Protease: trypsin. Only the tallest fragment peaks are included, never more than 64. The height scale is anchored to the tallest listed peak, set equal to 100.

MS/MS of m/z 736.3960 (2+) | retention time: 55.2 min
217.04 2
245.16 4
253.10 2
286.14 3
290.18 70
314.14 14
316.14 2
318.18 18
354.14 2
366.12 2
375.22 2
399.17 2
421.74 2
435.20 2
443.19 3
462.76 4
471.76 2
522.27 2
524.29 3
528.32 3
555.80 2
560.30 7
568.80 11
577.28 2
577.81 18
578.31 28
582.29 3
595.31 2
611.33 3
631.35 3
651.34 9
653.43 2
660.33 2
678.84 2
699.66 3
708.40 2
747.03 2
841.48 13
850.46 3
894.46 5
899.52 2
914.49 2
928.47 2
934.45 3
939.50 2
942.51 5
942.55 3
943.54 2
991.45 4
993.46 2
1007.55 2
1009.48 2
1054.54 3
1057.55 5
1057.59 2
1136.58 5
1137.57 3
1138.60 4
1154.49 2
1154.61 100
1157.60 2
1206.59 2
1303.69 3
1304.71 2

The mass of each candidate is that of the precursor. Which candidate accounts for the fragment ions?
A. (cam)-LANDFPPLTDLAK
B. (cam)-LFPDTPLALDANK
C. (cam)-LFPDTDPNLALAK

The answer is (cam)-LFPDTPLALDANK, option B. Per candidate, the matched b and y ions number 1 for A, 10 for B and 8 for C.

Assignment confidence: 85%
Assigned peaks: {"1154.61": "y11", "290.18": "a2", "318.18": "b2", "577.81": "y11^2+", "314.14": "internal-PDT", "841.48": "y8", "568.80": "y11-H2O^2+", "651.34": "y12^2+", "560.30": "y5", "942.51": "y9", "1057.55": "y10", "1136.58": "y11-H2O", "894.46": "b8-H2O", "462.76": "y9-H2O^2+", "1137.57": "y11-NH3", "631.35": "y6", "1007.55": "b9-H2O", "595.31": "internal-PDTPLA", "471.76": "y9^2+"}